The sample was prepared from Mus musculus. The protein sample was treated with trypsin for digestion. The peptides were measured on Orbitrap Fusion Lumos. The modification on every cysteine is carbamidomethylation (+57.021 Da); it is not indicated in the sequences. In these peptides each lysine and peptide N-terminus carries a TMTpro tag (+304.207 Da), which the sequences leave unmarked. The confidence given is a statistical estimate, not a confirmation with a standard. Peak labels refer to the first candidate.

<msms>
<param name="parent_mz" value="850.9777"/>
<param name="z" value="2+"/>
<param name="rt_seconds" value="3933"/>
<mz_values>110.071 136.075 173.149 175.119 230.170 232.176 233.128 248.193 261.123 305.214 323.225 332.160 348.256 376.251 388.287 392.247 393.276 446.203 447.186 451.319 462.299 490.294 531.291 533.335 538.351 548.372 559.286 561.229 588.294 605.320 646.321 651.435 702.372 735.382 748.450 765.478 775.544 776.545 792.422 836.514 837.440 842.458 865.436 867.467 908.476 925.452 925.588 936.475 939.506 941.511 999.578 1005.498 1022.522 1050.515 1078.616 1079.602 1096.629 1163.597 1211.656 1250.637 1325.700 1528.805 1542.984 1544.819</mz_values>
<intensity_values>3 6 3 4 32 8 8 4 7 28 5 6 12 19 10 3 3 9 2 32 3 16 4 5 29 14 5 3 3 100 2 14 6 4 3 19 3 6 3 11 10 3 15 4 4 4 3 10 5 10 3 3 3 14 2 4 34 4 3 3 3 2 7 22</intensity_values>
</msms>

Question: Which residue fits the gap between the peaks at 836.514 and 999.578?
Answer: A residue mass of 163.063, that of tyrosine (Y), matches the observed gap of 163.064.

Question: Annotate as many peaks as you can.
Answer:
605.320 → b3
1096.629 → y7
451.319 → y1
538.351 → y2
305.214 → cleaved tag
376.251 → b1
765.478 → y4
490.294 → b2
865.436 → b5
651.435 → y3
1050.515 → b7
348.256 → a1
836.514 → y5
837.440 → a5
936.475 → b6
446.203 → internal-PYAN
233.128 → internal-PY-CO
261.123 → internal-PY
136.075 → imm(Y)
702.372 → b4
332.160 → internal-PYA
559.286 → internal-PYANL
1163.597 → b8
1079.602 → y7-NH3
908.476 → a6
1022.522 → a7
588.294 → b3-NH3
748.450 → y4-NH3
462.299 → a2
1325.700 → y9
842.458 → precursor-NH3^2
1211.656 → y8
1250.637 → b9
999.578 → y6
447.186 → internal-DPYA
646.321 → internal-PYANLS
1078.616 → y7-H2O

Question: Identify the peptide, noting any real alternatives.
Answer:
1. ANDPYANLSK, confident

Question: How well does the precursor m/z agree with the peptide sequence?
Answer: theoretical_mz=850.9768; error=+1.1 ppm.

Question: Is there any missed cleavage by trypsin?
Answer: No, none.

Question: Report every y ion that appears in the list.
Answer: y1, y2, y3, y4, y5, y6, y7, y8 and y9.

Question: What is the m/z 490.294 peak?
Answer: The annotation at m/z 490.294 is b2, which stands for the first 2 residues (AN), charge 1+.